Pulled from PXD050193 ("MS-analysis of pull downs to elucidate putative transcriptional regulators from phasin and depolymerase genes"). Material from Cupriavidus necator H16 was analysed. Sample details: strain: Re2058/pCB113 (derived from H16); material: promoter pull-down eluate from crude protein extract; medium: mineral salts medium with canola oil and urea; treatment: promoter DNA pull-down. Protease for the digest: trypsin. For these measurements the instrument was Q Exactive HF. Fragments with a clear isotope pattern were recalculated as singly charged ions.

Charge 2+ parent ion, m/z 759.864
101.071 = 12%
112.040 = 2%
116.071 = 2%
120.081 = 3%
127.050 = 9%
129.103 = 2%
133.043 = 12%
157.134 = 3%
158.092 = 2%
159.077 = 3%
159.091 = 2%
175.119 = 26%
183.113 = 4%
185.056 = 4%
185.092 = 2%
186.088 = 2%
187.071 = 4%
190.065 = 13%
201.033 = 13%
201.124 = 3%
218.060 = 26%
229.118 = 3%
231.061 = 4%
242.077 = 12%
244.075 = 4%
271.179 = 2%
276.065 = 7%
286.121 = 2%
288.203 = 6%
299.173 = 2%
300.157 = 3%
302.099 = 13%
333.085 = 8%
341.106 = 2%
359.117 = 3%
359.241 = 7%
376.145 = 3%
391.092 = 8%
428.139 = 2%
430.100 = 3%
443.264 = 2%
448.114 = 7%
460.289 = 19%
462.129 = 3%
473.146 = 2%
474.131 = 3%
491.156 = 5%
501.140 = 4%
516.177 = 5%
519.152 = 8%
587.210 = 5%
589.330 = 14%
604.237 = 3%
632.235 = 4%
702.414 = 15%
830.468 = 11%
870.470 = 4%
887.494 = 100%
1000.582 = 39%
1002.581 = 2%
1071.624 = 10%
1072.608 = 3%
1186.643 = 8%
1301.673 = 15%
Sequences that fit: {"GC[Carbamidomethyl]DDALGQLETALR": "almost certain"}
Modified residues: carbamidomethylation on C2
Molecular formula: C61H103N19O24S
Calculated monoisotopic mass: 1517.7144 Da
Cleavages seen: 12 of 13
Organism: Cupriavidus necator
Measured neutral mass: 1517.713 Da
Order not shown by the fragments: G1-C2
Interpreted peaks: [(887.49, "y8"), (1000.58, "y9"), (175.12, "y1"), (218.06, "b2"), (460.29, "y4"), (702.41, "y6"), (1301.67, "y12"), (589.33, "y5"), (190.07, "a2"), (302.10, "internal DDA"), (133.04, "immonium C(cam)"), (101.07, "immonium Q"), (830.47, "y7"), (1071.62, "y10"), (333.09, "b3"), (391.09, "internal C[Carbamidomethyl]DD"), (519.15, "b5"), (1186.64, "y11"), (276.07, "internal C[Carbamidomethyl]D"), (448.11, "b4"), (359.24, "y3"), (288.20, "y2"), (491.16, "a5"), (231.06, "internal DD"), (870.47, "y8-17"), (501.14, "b5-18"), (187.07, "internal DA"), (632.24, "b6"), (300.16, "internal DAL"), (462.13, "internal C[Carbamidomethyl]DDA"), (159.08, "internal DA-28"), (604.24, "a6"), (430.10, "b4-18"), (158.09, "y1-17"), (299.17, "internal LGQ"), (443.26, "y4-17"), (271.18, "y2-17"), (186.09, "internal GQ")]